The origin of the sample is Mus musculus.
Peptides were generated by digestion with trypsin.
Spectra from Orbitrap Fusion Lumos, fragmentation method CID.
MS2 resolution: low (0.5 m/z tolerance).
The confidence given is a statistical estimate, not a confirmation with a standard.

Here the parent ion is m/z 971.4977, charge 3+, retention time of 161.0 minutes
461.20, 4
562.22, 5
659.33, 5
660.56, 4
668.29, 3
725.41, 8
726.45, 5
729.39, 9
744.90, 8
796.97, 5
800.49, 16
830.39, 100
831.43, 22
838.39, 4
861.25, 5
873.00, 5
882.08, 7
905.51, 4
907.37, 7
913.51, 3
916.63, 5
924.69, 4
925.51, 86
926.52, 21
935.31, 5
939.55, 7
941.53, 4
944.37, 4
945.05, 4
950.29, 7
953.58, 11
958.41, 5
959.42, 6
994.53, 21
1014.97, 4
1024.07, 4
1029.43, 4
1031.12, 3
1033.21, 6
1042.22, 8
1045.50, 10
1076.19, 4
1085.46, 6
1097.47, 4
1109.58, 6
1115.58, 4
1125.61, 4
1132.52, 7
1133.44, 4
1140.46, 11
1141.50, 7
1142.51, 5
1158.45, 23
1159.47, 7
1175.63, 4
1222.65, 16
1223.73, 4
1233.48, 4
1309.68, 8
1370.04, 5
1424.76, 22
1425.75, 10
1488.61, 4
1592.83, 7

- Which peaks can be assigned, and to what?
  461.20 → y4
830.39 → y8
958.41 → y9
1045.50 → y10
1132.52 → y11
1233.48 → y12
1488.61 → y15
744.90 → y15^2
729.39 → b5
925.51 → b7
1109.58 → b9
1222.65 → b10
1309.68 → b11
1424.76 → b12
1592.83 → b14
796.97 → b14^2
659.33 → y6-NH3
994.53 → y20^2 or a8
831.43 → y8 M+1
926.52 → b7 M+1
1133.44 → y11 M+1
1223.73 → b10 M+1
1425.75 → b12 M+1

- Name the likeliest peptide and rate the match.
  1) (+229.16)-TLLGDPVPSLSDPASTSSQPGSQSQAR [confident, 99%]